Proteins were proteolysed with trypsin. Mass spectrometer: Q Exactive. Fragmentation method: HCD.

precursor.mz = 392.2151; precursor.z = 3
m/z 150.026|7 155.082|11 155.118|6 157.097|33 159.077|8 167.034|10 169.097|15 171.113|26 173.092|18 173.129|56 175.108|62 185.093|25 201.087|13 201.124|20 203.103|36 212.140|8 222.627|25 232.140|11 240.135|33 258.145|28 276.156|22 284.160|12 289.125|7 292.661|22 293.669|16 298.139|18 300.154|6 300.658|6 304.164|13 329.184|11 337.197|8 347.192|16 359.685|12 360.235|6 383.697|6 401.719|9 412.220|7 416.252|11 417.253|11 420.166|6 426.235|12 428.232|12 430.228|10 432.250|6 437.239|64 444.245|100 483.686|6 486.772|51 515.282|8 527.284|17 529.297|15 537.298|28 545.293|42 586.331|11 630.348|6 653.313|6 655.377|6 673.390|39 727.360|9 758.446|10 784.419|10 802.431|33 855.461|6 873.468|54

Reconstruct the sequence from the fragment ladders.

From precursor m/z 392.2151 and charge 3+, the neutral mass comes to 1173.623 Da.

We read the y series from the C-terminus, starting from water plus a proton (19.018):
y2 276.156: +257.138 = a gap that may be E + K, or R + T (this step gives no order)
y3 347.192: +71.036 = A
y4 444.245: +97.053 = P
y5 545.293: +101.048 = T
y6 673.390: +128.097 = K
y7 802.431: +129.041 = E
y8 873.468: +71.037 = A
What remains between the final y ion and the whole peptide (MH+)? 301.16 = a stretch of undetermined residues

b series, reading in from the N-terminus, initial value a proton (1.007):
b2 203.103: +202.096 = a gap that may be A + M, or T + T (this step gives no order)
b? 630.348: +427.245 = a stretch of undetermined residues

Joining the ladders at b 203.103 and y 873.468: 99.07 = V

Sequence with mass gaps: [202.096 Da]VAEKTPA[257.138 Da].

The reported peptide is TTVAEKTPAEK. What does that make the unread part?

TT accounts for the 202.096 gap (calc. 202.095).
EK accounts for the 257.138 gap (calc. 257.138).
Total: 1173.624 Da calculated, 1173.623 Da from the precursor.

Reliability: very high, 99%
Fragment ions: 444.245 y4 | 437.239 y8++ | 175.108 a2 | 173.129 internal-TV-CO | 873.468 y8 | 486.772 y9++ | 545.293 y5 | 673.390 y6 | 203.103 b2 | 802.431 y7 | 258.145 y2-H2O | 537.298 y10++ | 171.113 internal-VA | 185.093 b2-H2O | 222.627 y4++ | 276.156 y2 | 201.124 internal-TV | 298.139 internal-PAE | 173.092 internal-AE-CO | 527.284 y5-H2O | 347.192 y3 | 169.097 internal-PA | 201.087 internal-AE | 426.235 y4-H2O | 428.232 y8-H2O++ | 284.160 b3-H2O | 329.184 y3-H2O | 784.419 y7-H2O | 430.228 internal-AEKT | 401.719 y7++ | 337.197 y6++ | 655.377 y6-H2O | 630.348 b6 | 300.154 internal-VAE | 855.461 y8-H2O